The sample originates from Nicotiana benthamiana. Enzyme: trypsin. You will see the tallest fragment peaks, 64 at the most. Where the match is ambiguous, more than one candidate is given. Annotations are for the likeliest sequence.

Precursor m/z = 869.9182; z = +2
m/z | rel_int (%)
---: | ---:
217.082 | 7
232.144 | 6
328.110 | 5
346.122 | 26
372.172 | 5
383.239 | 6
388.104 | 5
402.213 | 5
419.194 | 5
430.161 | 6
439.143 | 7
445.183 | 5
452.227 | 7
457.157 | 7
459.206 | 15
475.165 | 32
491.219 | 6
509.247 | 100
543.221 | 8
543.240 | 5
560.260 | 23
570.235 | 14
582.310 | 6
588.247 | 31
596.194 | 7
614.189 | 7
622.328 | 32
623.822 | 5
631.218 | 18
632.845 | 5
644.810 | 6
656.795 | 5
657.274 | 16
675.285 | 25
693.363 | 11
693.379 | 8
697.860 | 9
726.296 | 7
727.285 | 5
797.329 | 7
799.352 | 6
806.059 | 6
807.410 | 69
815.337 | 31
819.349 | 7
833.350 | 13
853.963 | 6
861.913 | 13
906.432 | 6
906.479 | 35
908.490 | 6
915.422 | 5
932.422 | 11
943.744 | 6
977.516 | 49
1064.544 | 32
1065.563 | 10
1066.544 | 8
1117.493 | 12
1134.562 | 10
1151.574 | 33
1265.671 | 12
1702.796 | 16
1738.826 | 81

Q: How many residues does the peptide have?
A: 17 residues in total.

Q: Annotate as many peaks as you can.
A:
232.144 y2 +GR
452.227 y4 +GY
509.247 y5 +G
622.328 y6 +L
693.363 y7 +A
807.410 y8 +N
906.479 y9 +V
977.516 y10 +A
1064.544 y11 +S
1151.574 y12 +S
632.845 y13(2+) +L
217.082 b2 +SE
346.122 b3 +E
475.165 b4 +E
588.247 b5 +L
675.285 b6 +S
833.350 b8 +SA
932.422 b9 +V
1117.493 b11 +NA
1134.562 y12-17
623.822 y13-18(2+)
328.110 b3-18
457.157 b4-18
570.235 b5-18
657.274 b6-18
815.337 b8-18
560.260 a5
1738.826 parent
459.206 internal-EELS

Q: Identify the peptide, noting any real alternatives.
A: {"SEEELSSAVNALGGYGR": 0.99}

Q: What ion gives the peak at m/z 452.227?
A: The ion at m/z 452.227 is y4, corresponding to the last 4 residues (GYGR), charge 1+.

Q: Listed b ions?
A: b2, b3, b4, b5, b6, b8, b9 and b11.

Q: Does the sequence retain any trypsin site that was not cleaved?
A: Zero.